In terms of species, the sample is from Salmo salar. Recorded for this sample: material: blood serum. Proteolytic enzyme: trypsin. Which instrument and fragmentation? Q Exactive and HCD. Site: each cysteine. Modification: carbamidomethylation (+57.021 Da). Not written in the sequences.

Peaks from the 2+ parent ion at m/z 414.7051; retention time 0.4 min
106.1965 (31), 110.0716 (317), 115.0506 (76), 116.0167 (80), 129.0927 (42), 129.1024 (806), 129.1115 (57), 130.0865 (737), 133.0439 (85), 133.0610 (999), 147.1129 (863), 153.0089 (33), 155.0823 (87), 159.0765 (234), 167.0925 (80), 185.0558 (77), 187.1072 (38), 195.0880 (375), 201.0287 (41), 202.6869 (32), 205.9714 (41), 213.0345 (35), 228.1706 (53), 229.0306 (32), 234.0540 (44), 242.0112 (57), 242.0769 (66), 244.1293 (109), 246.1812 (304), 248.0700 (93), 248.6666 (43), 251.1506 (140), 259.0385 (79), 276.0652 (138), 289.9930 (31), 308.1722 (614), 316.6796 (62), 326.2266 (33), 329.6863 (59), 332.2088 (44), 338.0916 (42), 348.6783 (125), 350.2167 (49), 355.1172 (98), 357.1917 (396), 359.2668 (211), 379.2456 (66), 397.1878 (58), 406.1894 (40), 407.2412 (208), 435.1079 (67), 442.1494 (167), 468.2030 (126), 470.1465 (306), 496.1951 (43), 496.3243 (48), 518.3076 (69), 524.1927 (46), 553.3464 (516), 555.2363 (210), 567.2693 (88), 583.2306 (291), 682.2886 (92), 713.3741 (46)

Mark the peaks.
147.1129 (y1); 246.1812 (y2); 359.2668 (y3); 496.3243 (y4); 248.6666 (y4++); 553.3464 (y5); 713.3741 (y6); 357.1917 (y6++); 276.0652 (b2); 470.1465 (b4); 583.2306 (b5); 129.1024 (y1-H2O); 130.0865 (y1-NH3); 228.1706 (y2-H2O); 348.6783 (y6-NH3++); 248.0700 (a2); 442.1494 (a4); 555.2363 (a5); 406.1894 (precursor-NH3++); 167.0925 (internal GH-CO); 195.0880 (internal GH); 251.1506 (internal HL); 308.1722 (internal GHL); 350.2167 (internal HLV); 355.1172 (internal CGH); 407.2412 (internal GHLV); 468.2030 (internal CGHL); 110.0716 (immonium H); 133.0439 (immonium C(cam))

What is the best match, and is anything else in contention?
DCGHLVK, 99%